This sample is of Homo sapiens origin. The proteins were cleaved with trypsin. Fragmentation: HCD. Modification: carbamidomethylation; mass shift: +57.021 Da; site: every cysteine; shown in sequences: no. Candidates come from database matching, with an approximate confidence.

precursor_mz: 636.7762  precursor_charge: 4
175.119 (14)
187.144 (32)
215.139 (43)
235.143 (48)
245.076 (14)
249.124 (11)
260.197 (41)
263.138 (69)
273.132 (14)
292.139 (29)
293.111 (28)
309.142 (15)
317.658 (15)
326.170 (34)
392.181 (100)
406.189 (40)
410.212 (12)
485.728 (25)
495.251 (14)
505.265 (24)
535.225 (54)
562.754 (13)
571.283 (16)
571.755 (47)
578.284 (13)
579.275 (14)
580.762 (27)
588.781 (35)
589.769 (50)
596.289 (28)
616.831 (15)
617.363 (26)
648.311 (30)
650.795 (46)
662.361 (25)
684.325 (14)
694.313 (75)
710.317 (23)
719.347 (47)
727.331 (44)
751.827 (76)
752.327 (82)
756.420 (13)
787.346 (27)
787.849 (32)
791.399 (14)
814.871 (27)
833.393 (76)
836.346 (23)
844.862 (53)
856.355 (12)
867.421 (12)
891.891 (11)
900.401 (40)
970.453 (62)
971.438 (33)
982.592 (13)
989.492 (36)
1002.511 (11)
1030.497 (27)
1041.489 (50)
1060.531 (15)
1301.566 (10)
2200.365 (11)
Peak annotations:
* 175.119 = y_1
* 406.189 = y_3
* 535.225 = y_4
* 648.311 = y_5
* 719.347 = y_6
* 833.393 = y_7
* 970.453 = y_8
* 485.728 = y_8++
* 1041.489 = y_9
* 650.795 = y_11++
* 694.313 = y_12++
* 751.827 = y_13++
* 787.346 = y_14++
* 844.862 = y_15++
* 410.212 = b_3
* 596.289 = b_4
* 727.331 = b_5
* 856.355 = b_14++
* 836.346 = y_15-NH3++
* 292.139 = b_2-NH3
* 578.284 = b_4-H2O
* 579.275 = b_4-NH3
* 710.317 = b_5-NH3
* 245.076 = internal-ED
* 752.327 = y_13++ M+1
* 787.849 = y_14++ M+1
ID: [Carbamyl]-KHTWMEDADSCVAHNALECAR
ID confidence: 99%
Modifications: carbamylation on the N-terminus | Chemical formula: C103H158N34O36S3 | Calculated mass: 2543.0740 Da | Precursor mass error: +0.7 ppm | Matched intensity: 49% | Source protein: Pre-mRNA-processing factor 6 (PRPF6, O94906) | Location: 540-560 | Protein's organism: Homo sapiens